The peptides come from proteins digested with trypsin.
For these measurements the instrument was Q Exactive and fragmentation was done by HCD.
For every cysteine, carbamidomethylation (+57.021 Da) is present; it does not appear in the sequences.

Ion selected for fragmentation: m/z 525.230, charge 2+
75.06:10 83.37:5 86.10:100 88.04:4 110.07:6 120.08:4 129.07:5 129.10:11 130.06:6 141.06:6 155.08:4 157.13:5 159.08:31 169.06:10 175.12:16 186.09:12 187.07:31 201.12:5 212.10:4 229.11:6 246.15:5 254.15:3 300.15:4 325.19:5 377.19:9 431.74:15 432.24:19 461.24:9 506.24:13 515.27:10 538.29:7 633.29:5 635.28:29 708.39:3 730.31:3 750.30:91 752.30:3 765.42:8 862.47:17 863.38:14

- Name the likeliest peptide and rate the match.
  DAIDEEMAR [99%]

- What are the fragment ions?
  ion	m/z
immonium L/I	86.10
a1	88.04
a2	159.08
b2-H2O	169.06
y1	175.12
b2	187.07
ID-CO internal	201.12
ID internal	229.11
y2	246.15
b3	300.15
y3	377.19
y4	506.24
y5	635.28
y6	750.30
y7	863.38

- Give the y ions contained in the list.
  y1, y2, y3, y4, y5, y6 and y7.

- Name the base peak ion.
  That peak, m/z 86.10, is immonium L/I: the immonium ion of leucine or isoleucine.

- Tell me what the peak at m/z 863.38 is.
  m/z 863.38 is due to y7, that is, the last 7 residues (IDEEMAR), charge 1+.